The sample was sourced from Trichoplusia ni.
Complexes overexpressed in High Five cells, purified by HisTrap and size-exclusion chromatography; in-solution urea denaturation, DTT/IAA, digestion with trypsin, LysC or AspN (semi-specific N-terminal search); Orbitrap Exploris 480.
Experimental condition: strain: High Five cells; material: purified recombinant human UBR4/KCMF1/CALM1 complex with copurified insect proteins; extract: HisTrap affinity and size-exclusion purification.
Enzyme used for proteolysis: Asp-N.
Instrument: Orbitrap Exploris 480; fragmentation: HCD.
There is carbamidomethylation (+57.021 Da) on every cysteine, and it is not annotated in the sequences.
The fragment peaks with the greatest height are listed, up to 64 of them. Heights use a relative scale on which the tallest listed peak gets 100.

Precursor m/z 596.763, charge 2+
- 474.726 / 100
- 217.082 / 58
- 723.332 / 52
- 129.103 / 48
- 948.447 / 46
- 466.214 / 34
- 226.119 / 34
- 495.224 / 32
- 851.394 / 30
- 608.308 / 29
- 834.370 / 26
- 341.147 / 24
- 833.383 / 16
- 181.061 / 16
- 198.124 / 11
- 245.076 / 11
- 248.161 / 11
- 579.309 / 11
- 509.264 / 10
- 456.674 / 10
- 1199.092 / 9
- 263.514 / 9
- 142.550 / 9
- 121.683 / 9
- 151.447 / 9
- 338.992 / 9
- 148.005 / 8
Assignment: DEPQDLSCTK (near certain, 99%)
Modifications: only the fixed ones
Chemical formula: C47H77N13O21S
Cleavages seen: 6 of 9
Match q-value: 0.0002
Observed mass: 1191.511 Da
Residues whose order the peaks leave open: D1-E2, S7-C8, T9-K10
Peak labels: 129.103 -> y1-18, 198.124 -> internal-PQ-28, 217.082 -> a2, 226.119 -> internal-PQ, 245.076 -> b2, 248.161 -> y2, 341.147 -> internal-PQD, 466.214 -> y8-17^2, 474.726 -> y8^2, 495.224 -> y4, 608.308 -> y5, 723.332 -> y6, 833.383 -> y7-18, 834.370 -> y7-17, 851.394 -> y7, 948.447 -> y8